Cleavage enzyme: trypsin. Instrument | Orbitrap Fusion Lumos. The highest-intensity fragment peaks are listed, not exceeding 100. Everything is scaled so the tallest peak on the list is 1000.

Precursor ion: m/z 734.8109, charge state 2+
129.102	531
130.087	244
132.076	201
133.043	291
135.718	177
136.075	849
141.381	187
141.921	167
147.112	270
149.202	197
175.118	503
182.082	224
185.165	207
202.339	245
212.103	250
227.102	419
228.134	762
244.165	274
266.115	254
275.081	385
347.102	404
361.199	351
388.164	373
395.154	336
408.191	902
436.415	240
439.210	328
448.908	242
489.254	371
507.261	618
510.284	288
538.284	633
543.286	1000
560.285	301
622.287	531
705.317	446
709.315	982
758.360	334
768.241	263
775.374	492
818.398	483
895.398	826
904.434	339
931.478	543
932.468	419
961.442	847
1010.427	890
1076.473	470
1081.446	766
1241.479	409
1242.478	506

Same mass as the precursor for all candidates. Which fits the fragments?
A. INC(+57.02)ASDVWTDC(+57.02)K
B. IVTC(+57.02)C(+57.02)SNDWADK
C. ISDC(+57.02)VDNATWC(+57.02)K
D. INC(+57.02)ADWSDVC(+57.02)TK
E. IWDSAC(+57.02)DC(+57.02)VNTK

D, INC(+57.02)ADWSDVC(+57.02)TK. Looking at matched b and y ions, we get 6 for A, 1 for B, 1 for C, 10 for D and 1 for E.

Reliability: 99%
Marked peaks: {"709.315": "y6", "408.191": "y3", "1010.427": "y8", "895.398": "y7", "228.134": "b2", "507.261": "y4", "622.287": "y5", "129.102": "y1-H2O", "1242.478": "y10 iso1", "1241.479": "y10", "347.102": "internal C(+57.02)AD", "388.164": "b3", "489.254": "y4-H2O", "133.043": "immonium C(cam)", "147.112": "y1", "130.087": "y1-NH3"}